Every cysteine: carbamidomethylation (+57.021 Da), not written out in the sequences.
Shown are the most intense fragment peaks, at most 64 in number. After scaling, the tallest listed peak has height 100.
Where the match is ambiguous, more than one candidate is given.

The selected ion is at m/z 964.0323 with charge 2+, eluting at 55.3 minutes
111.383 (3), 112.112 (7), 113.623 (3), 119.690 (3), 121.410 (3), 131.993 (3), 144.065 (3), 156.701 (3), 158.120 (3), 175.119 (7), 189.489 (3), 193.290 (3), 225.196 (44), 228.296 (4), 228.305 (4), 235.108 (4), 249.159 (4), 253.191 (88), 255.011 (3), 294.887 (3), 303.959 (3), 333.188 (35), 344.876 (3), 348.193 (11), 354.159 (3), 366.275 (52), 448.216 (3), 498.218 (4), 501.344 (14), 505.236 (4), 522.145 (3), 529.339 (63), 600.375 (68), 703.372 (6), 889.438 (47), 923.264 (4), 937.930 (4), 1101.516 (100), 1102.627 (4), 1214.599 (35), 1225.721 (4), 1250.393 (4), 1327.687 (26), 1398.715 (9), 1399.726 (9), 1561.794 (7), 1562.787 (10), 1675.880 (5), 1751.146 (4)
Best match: [+26.0157]-LLIYAILPDGEVVGDSAR [90%]
Mods: an acetaldehyde adduct on the N-terminus | Calculated monoisotopic mass: 1926.0462 Da | Bond coverage: 12 of 17 | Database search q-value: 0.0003 | Organism: Bos taurus | Neutral mass: 1926.050 Da | Order not fixed by the main ion series: L1-L2, P8-D9, G10-E11, S16-A17
Marked peaks:
ion	m/z
a1	112.112
y1	175.119
a2	225.196
int(YA)	235.108
b2	253.191
y3	333.188
int(IYA)	348.193
b3	366.275
y4	448.216
int(PDGEV)	498.218
a4	501.344
y5	505.236
b4	529.339
b5	600.375
y7	703.372
y9	889.438
y11	1101.516
y12	1214.599
y13	1327.687
y14	1398.715
y14 13C	1399.726
y15	1561.794
y15 13C	1562.787

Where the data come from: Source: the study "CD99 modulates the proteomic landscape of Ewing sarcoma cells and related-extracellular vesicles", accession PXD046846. The sample was prepared from Homo sapiens. Experimental condition: strain: TC-71; material: extracellular vesicles from cell culture medium; health: Ewing sarcoma; medium: IMDM with 10% vesicle-depleted fetal bovine serum; time: 24 h conditioning; extract: RIPA lysate, tryptic digest. The protein sample was treated with trypsin for digestion. Instrument for these spectra: Q Exactive.